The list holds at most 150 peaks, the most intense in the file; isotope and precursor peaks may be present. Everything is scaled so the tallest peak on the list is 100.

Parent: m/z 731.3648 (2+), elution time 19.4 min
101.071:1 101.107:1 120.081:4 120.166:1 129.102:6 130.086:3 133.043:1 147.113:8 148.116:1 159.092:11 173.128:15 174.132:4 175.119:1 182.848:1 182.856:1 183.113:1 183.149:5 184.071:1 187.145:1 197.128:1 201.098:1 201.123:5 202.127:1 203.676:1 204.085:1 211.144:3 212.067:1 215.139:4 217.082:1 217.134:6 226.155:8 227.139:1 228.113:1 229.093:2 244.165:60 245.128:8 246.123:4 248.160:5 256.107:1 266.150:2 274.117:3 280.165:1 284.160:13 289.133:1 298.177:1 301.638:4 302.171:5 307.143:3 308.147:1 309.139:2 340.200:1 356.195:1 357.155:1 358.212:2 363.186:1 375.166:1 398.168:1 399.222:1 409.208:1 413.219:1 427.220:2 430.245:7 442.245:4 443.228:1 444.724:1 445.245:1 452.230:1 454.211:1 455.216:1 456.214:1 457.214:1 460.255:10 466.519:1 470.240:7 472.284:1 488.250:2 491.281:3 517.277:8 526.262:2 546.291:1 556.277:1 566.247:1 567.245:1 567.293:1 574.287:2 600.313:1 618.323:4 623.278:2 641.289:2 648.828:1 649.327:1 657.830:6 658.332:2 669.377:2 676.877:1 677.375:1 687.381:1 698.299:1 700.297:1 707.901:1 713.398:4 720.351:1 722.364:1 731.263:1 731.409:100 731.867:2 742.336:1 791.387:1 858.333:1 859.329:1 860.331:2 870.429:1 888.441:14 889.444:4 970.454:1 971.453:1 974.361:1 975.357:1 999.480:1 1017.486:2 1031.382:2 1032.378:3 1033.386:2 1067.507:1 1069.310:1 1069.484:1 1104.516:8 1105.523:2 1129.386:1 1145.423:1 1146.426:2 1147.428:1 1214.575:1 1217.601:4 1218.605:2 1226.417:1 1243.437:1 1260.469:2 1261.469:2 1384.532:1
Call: FPLSEPANDKDTK (99%)
Backbone bonds with an ion: 11 of 12; Termini: one end was not made by the enzyme
Identified fragments:
101.107  imm. K
120.081  imm. F
129.102  y1-H2O
130.086  y1-NH3
147.113  y1
148.116  y1 isotope
217.134  a2
245.128  b2
248.160  y2
280.165  internal PLS-H2O
298.177  internal PLS
340.200  b3-H2O
358.212  b3
363.186  y3
398.168  internal PAND
427.220  internal PLSE
444.724  y8^2+
445.245  b4
491.281  y4
526.262  internal PANDK
546.291  a5
556.277  b5-H2O
574.287  b5
641.289  internal PANDKD
648.828  y12-H2O^2+
649.327  y12-H2O^2+ isotope
657.830  y12^2+
658.332  y12^2+ isotope
720.351  y6
722.364  p-H2O^2+
791.387  y7
870.429  y8-H2O
888.441  y8
889.444  y8 isotope
999.480  y9-H2O
1017.486  y9
1104.516  y10
1105.523  y10 isotope
1214.575  b11
1217.601  y11
1218.605  y11 isotope

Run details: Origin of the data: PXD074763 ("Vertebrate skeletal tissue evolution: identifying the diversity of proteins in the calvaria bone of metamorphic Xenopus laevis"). Organism(s): Xenopus laevis. Stage NF60 calvaria cleaned with collagenase/trypsin and dried, chondroitinase-treated, then extracted sequentially with 4 M guanidine (E1) and 0.5 M EDTA (E2). SP3 cleanup and trypsin digestion, reversed-phase nanoLC on UltiMate 3000 with Q Exactive HF-X, HCD. The digestion used trypsin. Acquisition details: instrument Q Exactive HF-X, fragmentation HCD.